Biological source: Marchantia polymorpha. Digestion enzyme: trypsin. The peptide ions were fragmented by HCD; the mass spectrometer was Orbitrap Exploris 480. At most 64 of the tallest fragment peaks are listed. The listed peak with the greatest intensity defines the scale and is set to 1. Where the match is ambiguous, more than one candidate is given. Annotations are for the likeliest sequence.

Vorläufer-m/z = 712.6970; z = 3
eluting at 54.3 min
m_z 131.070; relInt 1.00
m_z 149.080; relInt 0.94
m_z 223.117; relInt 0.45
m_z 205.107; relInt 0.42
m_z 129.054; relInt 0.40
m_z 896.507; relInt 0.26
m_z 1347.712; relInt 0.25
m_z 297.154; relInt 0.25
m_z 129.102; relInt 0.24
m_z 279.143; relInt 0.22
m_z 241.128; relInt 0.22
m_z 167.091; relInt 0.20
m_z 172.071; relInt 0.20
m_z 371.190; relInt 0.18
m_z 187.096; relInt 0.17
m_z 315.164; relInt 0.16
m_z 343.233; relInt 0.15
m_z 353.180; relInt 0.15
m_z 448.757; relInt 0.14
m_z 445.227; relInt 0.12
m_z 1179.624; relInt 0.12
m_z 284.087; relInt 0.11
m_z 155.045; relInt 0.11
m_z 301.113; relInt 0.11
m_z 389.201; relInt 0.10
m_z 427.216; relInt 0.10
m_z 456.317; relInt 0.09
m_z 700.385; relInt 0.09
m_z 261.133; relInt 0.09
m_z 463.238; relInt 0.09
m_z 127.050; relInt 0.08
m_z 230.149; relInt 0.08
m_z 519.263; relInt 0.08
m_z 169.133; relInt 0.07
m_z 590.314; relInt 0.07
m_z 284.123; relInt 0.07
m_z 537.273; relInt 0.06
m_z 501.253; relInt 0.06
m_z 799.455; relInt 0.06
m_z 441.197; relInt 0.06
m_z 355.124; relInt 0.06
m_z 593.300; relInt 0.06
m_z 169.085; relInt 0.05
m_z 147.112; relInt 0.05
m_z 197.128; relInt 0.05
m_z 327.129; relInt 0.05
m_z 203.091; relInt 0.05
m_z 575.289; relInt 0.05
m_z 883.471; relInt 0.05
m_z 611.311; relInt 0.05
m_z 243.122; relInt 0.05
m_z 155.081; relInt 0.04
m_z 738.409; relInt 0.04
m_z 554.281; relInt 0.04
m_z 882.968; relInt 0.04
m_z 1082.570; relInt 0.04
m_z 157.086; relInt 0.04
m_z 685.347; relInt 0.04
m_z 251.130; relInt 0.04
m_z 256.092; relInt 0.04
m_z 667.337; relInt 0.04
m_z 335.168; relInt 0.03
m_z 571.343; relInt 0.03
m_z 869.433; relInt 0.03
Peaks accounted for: 147.112 = y1 | 343.233 = y3 | 456.317 = y4 | 571.343 = y5 | 700.385 = y6 | 799.455 = y7 | 896.507 = y8 | 448.757 = y8^2 | 1082.570 = y10 | 1179.624 = y11 | 590.314 = y11^2 | 1347.712 = y13 | 738.409 = y14^2 | 882.968 = y17^2 | 172.071 = b2 | 301.113 = b3 | 129.102 = y1-H2O | 155.045 = b2-NH3 | 284.087 = b3-NH3 | 355.124 = b4-NH3 | 284.123 = internal PGE | 441.197 = internal PVED | 554.281 = internal PVEDL | 883.471 = y17^2 M+1
Ranked matches:
  GNEASTTKPAPGEPVEDLPVK | almost certain, 99%
Mods: none; Theoretical neutral mass: 2135.0746 Da; Precursor mass error: -2.6 ppm; Matched intensity: 28%; Measured neutral mass: 2135.069 Da